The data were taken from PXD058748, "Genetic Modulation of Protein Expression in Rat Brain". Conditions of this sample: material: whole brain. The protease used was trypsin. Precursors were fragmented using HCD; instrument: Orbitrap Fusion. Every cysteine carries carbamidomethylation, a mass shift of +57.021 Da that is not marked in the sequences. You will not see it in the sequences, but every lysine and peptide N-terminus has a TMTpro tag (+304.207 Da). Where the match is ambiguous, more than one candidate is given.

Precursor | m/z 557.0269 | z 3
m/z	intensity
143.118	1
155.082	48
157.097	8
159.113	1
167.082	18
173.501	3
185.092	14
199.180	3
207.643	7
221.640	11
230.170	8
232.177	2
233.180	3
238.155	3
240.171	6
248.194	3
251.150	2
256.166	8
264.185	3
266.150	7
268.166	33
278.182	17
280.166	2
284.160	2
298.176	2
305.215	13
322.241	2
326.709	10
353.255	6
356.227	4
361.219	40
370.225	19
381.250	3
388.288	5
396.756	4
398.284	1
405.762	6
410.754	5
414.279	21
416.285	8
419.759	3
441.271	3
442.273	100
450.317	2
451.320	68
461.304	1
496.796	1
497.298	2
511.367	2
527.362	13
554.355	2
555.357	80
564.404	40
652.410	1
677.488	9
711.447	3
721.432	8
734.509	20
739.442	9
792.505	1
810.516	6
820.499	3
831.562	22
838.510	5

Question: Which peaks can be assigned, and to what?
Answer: 451.320 y1 +K | 564.404 y2 +L | 677.488 y3 +L | 734.509 y4 +G | 831.562 y5 +P | 416.285 y5^2 | 442.273 b1 +H | 221.640 b1^2 | 555.357 b2 +L | 278.182 b2^2 | 652.410 b3 +P | 326.709 b3^2 | 739.442 b4 +S | 370.225 b4^2 | 838.510 b5 +V | 419.759 b5^2 | 496.796 b7^2 +PG | 721.432 b4-H2O | 361.219 b4-H2O^2 | 820.499 b5-H2O | 410.754 b5-H2O^2 | 414.279 a1 | 527.362 a2 | 711.447 a4 | 810.516 a5 | 155.082 internal PG | 157.097 internal PS-CO | 167.082 internal PS-H2O | 185.092 internal PS | 266.150 internal PSV-H2O | 268.166 internal PGL | 280.166 internal LPS-H2O | 284.160 internal PSV | 298.176 internal LPS | 381.250 internal PGLL | 305.215 intact tag

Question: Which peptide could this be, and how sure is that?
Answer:
- HLPSVPGLLK (secure)